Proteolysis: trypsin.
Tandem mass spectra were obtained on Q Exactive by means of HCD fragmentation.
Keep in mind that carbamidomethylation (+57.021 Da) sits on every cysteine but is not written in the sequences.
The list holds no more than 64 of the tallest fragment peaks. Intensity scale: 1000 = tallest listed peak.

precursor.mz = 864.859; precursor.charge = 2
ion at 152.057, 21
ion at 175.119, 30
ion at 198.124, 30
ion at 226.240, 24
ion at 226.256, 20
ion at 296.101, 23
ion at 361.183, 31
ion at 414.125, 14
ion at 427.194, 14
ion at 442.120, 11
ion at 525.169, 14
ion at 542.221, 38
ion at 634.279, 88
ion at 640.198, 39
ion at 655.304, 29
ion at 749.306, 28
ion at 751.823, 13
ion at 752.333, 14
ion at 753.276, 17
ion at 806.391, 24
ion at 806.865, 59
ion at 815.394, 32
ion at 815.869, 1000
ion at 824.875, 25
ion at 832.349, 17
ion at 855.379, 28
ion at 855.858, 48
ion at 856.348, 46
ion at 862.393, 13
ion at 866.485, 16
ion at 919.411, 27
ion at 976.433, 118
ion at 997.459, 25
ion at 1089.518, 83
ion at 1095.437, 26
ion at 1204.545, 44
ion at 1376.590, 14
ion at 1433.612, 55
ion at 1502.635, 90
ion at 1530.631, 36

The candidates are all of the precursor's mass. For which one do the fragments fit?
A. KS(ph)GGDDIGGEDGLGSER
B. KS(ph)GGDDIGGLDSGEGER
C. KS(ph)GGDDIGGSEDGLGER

B, i.e. KS(ph)GGDDIGGLDSGEGER. The b and y ion matches total 12 for A, 16 for B and 13 for C.

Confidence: secure
Peaks accounted for:
- 815.869: p-H3PO4^2
- 976.433: y10
- 1502.635: y16-H3PO4
- 634.279: y6
- 1089.518: y11
- 1433.612: y15
- 855.858: p-H2O^2
- 856.348: p-NH3^2
- 1204.545: y12
- 640.198: b6
- 542.221: b6-H3PO4
- 361.183: y3
- 198.124: b2-H3PO4
- 175.119: y1
- 655.304: b7-H3PO4
- 749.306: y7
- 919.411: y9
- 1095.437: b11
- 997.459: b11-H3PO4
- 296.101: b2
- 753.276: b7
- 427.194: b5-H3PO4
- 525.169: b5
- 1376.590: y14
- 862.393: y8
- 751.823: y16-H3PO4^2